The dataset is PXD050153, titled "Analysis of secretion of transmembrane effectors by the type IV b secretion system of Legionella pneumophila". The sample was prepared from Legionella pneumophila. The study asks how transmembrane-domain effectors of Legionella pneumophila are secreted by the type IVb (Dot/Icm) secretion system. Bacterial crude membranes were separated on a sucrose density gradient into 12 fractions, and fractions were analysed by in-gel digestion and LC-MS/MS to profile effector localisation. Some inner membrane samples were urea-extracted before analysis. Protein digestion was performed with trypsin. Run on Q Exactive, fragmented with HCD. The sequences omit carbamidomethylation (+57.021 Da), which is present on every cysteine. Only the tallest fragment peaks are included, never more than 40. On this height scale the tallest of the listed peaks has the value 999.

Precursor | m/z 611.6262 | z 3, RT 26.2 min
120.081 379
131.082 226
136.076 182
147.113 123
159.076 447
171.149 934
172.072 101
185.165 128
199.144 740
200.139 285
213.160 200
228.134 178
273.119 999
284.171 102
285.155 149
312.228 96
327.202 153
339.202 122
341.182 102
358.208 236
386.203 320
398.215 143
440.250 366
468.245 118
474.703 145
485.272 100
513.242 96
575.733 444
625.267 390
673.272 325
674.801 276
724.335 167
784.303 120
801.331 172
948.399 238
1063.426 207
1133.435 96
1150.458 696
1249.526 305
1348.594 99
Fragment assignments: 120.081 = F immonium | 131.082 = a2+ | 147.113 = y1+ | 159.076 = b2+ | 171.149 = int(VV-CO) | 172.072 = int(GN) | 185.165 = int(LV-CO) | 199.144 = int(VV) | 200.139 = int(NL-CO) | 213.160 = int(LV) | 228.134 = int(NL) | 273.119 = b3+ | 284.171 = y2+ | 285.155 = int(GNL) | 312.228 = int(LVV) | 327.202 = int(NLV) | 358.208 = a4+ | 386.203 = b4+ | 398.215 = y3+ | 468.245 = b5-NH3+ | 474.703 = y7++ | 485.272 = b5+ | 513.242 = y4+ | 575.733 = y9++ | 625.267 = y10++ | 673.272 = y5+ | 674.801 = y11++ | 724.335 = y12++ | 784.303 = y6-NH3+ | 801.331 = y6+ | 948.399 = y7+ | 1063.426 = y8+ | 1133.435 = y9-NH3+ | 1150.458 = y9+ | 1249.526 = y10+ | 1348.594 = y11+
Match: TGNLVVVSDFQCDNHK - 99%
Mods: only the fixed ones
Elemental formula: C77H121N23O27S
Monoisotopic mass: 1831.8523 Da
Share of listed intensity explained: 93%
Backbone bonds with an ion: 14 of 15
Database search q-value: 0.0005
Protein's organism: Legionella pneumophila
Neutral mass: 1831.857 Da